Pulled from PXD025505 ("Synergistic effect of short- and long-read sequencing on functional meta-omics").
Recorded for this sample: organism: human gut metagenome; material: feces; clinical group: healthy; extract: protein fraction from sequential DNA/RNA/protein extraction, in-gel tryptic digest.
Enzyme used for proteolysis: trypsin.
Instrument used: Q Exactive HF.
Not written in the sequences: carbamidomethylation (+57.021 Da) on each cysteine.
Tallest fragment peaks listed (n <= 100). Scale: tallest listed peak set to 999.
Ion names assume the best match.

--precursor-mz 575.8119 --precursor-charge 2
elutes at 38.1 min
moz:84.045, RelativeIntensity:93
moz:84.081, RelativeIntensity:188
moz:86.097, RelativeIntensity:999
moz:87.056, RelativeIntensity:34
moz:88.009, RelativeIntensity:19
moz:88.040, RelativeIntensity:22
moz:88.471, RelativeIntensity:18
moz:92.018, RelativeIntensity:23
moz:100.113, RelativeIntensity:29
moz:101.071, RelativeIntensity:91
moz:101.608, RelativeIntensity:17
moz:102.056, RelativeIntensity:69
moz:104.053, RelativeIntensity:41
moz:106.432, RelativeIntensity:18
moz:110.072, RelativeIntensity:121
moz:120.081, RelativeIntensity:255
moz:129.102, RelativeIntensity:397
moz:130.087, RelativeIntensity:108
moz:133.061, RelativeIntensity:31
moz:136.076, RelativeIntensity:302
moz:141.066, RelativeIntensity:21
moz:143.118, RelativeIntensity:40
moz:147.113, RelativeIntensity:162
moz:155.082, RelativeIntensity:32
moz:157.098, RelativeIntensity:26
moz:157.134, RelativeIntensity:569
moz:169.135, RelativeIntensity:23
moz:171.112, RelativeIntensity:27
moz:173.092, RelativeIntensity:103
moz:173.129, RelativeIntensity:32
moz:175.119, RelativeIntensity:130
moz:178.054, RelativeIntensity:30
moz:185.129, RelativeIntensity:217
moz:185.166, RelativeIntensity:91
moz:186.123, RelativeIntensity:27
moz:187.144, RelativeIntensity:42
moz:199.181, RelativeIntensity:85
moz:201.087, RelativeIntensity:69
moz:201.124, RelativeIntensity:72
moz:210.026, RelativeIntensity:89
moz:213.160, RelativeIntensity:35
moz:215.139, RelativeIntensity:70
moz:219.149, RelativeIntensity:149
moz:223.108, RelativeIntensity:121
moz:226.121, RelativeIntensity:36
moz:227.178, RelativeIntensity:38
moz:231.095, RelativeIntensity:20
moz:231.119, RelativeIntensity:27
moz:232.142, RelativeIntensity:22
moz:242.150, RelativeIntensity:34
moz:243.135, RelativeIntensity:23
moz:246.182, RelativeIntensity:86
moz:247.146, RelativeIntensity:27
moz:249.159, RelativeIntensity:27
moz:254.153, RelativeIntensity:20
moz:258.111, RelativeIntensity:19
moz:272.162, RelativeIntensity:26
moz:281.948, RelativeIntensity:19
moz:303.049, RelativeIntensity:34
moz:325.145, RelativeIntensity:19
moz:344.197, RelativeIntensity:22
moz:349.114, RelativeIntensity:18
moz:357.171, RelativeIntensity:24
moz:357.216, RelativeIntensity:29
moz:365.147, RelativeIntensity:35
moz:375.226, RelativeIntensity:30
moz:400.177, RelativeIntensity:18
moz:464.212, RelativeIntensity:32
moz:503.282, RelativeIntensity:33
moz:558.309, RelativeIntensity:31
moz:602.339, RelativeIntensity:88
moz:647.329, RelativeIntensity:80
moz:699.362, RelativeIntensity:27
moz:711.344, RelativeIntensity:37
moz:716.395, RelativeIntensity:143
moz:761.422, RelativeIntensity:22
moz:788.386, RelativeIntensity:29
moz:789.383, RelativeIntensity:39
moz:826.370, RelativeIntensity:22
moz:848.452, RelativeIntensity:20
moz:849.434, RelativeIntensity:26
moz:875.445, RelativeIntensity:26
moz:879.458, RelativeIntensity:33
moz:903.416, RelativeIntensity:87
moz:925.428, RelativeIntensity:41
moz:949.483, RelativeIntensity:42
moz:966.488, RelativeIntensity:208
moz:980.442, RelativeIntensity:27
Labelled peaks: 86.10 = L/I immonium, 157.13 = a2, 129.10 = y1-18, 136.08 = Y immonium, 185.13 = b2, 966.49 = y8, 84.08 = K-17 immonium, 147.11 = y1, 716.40 = y6, 130.09 = y1-17, 84.05 = E-18 immonium, 101.07 = Q immonium, 246.18 = y2, 201.12 = internal-LS, 102.06 = E immonium, 365.15 = internal-SYN, 87.06 = N immonium, 879.46 = y7, 503.28 = y4, 173.13 = internal-LS-28, 464.21 = internal-SYNV, 375.23 = y3, 357.22 = y3-18, 699.36 = y6-17, 272.16 = b3, 254.15 = b3-18, 258.11 = internal-QE
Best match: ALSYNVQEVK - firm
Elemental formula: C51H83N13O17 | Precursor mass error: +5.4 ppm | Explained intensity: 59% | Cleavages seen: 7 of 9 | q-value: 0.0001 | Precursor neutral mass: 1149.609 Da | Residues whose order the peaks leave open: A1-L2, N5-V6